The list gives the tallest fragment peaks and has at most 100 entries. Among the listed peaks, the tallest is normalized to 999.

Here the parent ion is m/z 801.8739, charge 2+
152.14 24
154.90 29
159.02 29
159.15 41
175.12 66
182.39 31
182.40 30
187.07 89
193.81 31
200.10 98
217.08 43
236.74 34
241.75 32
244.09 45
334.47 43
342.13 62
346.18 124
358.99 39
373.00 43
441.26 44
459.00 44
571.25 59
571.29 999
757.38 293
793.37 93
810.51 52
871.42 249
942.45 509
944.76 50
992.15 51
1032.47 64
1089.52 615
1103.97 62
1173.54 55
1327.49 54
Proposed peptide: AAGEGQFANWPQGNR
Chance of being right: 99%
Mods: none; Molecular formula: C69H99N23O22; Monoisotopic mass: 1601.7335 Da; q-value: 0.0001; Precursor neutral mass: 1601.733 Da
Peak annotations: y1 (175.12); y3 (346.18); y5 (571.29); y6 (757.38); y7 (871.42); y8 (942.45); y9 (1089.52); b3 (200.10); int(GE) (187.07); int(GEG) (244.09)

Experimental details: The sample is from Mus musculus. Sample conditions: material: RNA pull-down eluate from differentiated neuronal cell lysate; extract: desthiobiotinylated RNA affinity purification. The peptides result from digestion with trypsin. Instrument for these spectra: Q Exactive HF. Fragment peaks have been charge-reduced to 1+ wherever their charge could be determined.